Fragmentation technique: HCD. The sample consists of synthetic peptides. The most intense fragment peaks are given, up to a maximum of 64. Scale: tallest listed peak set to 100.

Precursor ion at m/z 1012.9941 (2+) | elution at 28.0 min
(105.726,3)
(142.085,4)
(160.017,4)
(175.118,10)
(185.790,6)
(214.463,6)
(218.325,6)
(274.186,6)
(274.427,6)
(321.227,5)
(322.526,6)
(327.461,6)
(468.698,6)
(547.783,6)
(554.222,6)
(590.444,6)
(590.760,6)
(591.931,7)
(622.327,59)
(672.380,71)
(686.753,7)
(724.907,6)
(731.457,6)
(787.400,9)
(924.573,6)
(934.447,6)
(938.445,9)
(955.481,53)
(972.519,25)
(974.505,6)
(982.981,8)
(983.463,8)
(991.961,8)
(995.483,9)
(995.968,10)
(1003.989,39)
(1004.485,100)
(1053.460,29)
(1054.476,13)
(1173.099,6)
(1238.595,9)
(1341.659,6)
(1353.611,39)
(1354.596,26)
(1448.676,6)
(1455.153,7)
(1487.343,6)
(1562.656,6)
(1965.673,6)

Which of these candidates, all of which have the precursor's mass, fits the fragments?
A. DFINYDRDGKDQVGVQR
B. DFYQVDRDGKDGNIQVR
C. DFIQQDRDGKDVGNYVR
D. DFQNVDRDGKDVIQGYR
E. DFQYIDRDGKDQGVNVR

E
Matched b and y fragment ions: 2 for A, 4 for B, 3 for C, 2 for D and 12 for E.

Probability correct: 99%
Matched peaks:
m/z 175.12: y1
m/z 274.19: y2
m/z 672.38: y6
m/z 787.40: y7
m/z 972.52: y9
m/z 622.33: y11++
m/z 955.48: y16++
m/z 554.22: b4
m/z 938.45: b7
m/z 1053.46: b8
m/z 1238.60: b10
m/z 1353.61: b11
m/z 1341.66: y12-NH3
m/z 1003.99: precursor-H2O++
m/z 1004.49: precursor-NH3++